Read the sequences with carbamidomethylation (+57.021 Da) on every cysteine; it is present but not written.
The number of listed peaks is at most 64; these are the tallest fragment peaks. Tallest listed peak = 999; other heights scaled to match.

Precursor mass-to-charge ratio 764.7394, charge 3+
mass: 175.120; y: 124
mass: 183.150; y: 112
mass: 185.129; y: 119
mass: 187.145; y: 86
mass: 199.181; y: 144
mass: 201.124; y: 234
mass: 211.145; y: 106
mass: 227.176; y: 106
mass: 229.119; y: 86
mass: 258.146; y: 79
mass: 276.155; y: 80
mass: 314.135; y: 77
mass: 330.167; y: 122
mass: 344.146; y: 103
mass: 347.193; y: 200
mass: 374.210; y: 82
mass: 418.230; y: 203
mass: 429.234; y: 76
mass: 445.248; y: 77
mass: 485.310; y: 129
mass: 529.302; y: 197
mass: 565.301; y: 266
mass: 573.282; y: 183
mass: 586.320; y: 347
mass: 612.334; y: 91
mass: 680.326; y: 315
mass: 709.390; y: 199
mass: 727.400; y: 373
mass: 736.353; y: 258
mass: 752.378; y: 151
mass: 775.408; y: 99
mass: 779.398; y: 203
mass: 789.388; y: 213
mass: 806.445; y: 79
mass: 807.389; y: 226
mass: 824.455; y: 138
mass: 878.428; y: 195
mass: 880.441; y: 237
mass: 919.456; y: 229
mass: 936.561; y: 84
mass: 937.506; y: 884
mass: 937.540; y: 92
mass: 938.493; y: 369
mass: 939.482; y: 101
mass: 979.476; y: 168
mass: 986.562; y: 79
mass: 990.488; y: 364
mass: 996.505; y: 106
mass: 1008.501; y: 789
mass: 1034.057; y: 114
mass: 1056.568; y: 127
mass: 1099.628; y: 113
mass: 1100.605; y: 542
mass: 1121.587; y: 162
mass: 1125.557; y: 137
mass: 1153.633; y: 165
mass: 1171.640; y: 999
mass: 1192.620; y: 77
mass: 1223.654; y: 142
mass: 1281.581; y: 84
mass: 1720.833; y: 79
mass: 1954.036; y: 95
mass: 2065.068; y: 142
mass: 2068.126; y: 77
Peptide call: KALTDPTPLYAIAGTVDFAAEK, probability 0.99
Formula: C105H166N24O33; Calculated monoisotopic mass: 2291.2049 Da; Precursor mass error: -3.7 ppm; Intensity explained: 55%; Bond coverage: 14 of 21; Protein match: Heparin-binding hemagglutinin (SRIMR7_16765, A0ABY3Z1H7); Neutral mass: 2291.196 Da; Order not shown by the fragments: K1-D5, P6-T7, A13-G14, E21-K22
Peak identities: 1171.640 [b11], 1008.501 [y10], 1100.605 [b10], 727.400 [b7], 586.320 [b11^2+], 680.326 [y6], 565.301 [y5], 880.441 [y8], 201.124 [int TV], 919.456 [y9-H2O], 779.398 [y7], 418.230 [y4], 347.193 [y3], 709.390 [b7-H2O], 529.302 [b5], 1153.633 [b11-H2O], 1121.587 [y11], 824.455 [b8], 330.167 [y3-NH3], 185.129 [int AL], 183.150 [int PL-CO], 211.145 [int PL], 937.540 [b9], 374.210 [int PLY], 276.155 [y2], 258.146 [y2-H2O], 806.445 [b8-H2O], 314.135 [int TDP], 1192.620 [y12], 445.248 [int PLYA]

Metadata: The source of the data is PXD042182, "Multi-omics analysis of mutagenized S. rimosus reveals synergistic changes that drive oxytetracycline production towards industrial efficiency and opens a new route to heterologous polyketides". Organism of origin: Streptomyces rimosus subsp. rimosus. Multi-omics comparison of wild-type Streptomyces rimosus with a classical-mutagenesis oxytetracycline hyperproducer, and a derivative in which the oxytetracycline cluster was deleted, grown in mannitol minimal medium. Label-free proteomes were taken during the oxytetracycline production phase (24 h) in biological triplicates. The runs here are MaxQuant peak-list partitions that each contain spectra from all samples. Experimental condition: material: cells. enzyme=trypsin. Spectra were acquired on Q Exactive HF. Fragment peaks have been charge-reduced to 1+ wherever their charge could be determined.